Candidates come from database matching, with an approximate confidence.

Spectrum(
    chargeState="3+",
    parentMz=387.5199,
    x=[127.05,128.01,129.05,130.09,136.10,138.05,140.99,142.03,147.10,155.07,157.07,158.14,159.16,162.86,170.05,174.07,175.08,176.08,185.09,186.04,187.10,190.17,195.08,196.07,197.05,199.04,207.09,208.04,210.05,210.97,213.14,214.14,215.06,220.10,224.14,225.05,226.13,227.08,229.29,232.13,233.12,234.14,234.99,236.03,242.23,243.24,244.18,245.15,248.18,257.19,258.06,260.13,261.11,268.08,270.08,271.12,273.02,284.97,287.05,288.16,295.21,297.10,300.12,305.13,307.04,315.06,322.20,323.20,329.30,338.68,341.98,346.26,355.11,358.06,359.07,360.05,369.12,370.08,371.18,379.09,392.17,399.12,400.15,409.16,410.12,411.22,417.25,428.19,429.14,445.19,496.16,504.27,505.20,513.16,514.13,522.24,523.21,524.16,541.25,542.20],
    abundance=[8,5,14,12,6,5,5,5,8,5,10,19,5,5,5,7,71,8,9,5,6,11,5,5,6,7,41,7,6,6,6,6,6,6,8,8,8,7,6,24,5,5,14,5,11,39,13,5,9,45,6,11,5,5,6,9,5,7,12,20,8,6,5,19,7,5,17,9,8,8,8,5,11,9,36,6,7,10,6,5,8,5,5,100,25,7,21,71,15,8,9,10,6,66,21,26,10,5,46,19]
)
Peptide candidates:
1. RSDS[Phospho]LLSFR (confidence 0.95)
Calculated monoisotopic mass: 1159.5387 Da
Backbone bonds with an ion: 5 of 8
Order not shown by the fragments: R1-D3, S4-L5
Ion assignments: 129.05: a1, 157.07: y1-H2O, 175.08: y1, 271.12: b5-H3PO4 2+, 305.13: y2-NH3, 322.20: y2, 355.11: precursor-H3PO4 3+, 359.07: b3, 360.05: b3 iso1, 409.16: y3, 410.12: y3 iso1, 428.19: b4-H3PO4, 429.14: b4-H3PO4 iso1, 522.24: y4, 523.21: y4 iso1, 541.25: b5-H3PO4, 542.20: b5-H3PO4 iso1

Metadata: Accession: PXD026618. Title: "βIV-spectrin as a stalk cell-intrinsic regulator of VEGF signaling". Organism(s): Mus musculus. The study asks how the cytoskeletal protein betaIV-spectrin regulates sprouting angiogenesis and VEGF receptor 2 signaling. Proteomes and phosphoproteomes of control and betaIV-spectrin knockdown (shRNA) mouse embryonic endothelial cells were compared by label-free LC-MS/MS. Sample details: material: endothelial cells; extract: phosphopeptide enrichment, TiO2. The spectra were recorded on Orbitrap Fusion Lumos. MS2 resolution: low (0.5 m/z tolerance).